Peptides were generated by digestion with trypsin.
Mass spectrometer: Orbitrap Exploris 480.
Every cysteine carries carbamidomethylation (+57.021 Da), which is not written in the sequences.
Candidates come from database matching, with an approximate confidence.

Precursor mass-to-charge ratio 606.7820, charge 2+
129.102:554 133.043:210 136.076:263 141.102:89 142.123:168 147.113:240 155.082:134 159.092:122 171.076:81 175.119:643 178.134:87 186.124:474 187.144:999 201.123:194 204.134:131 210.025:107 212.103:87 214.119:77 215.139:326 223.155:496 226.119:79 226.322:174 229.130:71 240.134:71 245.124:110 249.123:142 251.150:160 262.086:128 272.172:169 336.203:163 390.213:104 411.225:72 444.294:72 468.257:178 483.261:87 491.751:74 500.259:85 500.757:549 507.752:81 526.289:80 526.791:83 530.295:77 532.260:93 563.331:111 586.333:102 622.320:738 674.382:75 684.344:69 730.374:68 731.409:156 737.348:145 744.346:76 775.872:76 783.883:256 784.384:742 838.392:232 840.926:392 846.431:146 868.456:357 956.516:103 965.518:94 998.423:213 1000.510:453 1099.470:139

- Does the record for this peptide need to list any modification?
  No reportable modification.

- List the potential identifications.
  1. ITCTDPNTYK	firm, 99%

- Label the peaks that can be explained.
  147.113: y_1 +K, 411.225: y_3 +TY, 622.320: y_5 +PN, 737.348: y_6 +D, 838.392: y_7 +T, 998.423: y_8 +C, 1099.470: y_9 +T, 215.139: b_2 +IT, 129.102: y_1-H2O, 187.144: a_2, 133.043: imm(C(cam)), 136.076: imm(Y)

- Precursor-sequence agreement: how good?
  Theoretical m/z 606.7819; mass error +0.2 ppm.

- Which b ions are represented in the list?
  b2.

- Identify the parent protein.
  Aggrecan core protein (Acan, P07897), residues 2095 to 2104 (shared; other genes: 1).